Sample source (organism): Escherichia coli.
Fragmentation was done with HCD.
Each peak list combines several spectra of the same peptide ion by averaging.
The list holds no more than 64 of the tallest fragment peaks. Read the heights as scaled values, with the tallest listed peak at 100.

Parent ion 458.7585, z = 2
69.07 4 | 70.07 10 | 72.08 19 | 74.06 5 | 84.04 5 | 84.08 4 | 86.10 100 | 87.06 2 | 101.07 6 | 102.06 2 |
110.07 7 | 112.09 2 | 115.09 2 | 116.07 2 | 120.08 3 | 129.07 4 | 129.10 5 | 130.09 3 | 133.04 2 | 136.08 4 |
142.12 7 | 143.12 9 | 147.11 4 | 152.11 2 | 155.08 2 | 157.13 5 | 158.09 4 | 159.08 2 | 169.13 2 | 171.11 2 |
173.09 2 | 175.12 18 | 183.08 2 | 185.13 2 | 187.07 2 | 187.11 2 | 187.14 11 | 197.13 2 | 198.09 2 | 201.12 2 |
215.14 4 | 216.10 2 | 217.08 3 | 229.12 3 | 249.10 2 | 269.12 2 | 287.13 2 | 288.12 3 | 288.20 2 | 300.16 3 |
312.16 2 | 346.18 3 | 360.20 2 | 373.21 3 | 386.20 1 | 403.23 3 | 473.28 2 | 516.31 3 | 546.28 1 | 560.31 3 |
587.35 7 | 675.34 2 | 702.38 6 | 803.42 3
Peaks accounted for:
* 175.12 = y1
* 403.23 = y3
* 516.31 = y4
* 587.35 = y5
* 702.38 = y6
* 803.42 = y7
* 215.14 = b2
* 158.09 = y1-NH3
* 287.13 = y2-NH3
* 386.20 = y3-NH3
* 197.13 = b2-H2O
* 312.16 = b3-H2O
* 187.14 = a2
* 157.13 = int(AL-CO)
* 159.08 = int(DA-CO)
* 185.13 = int(AL)
* 187.07 = int(DA)
* 201.12 = int(VE-CO)
* 217.08 = int(TD)
* 229.12 = int(VE)
* 288.12 = int(TDA)
* 300.16 = int(DAL)
* 72.08 = V immonium
* 74.06 = T immonium
* 84.04 = E-H2O immonium
* 86.10 = L/I immonium
* 102.06 = E immonium
* 112.09 = R-NH3 immonium
Assignment: ITDALVER 99%
Molecular formula: C39H69N11O14
Theoretical neutral mass: 915.5025 Da
Explained intensity: 66%
Cleavages seen: 6 of 7
Residues the ladder does not order: V6-E7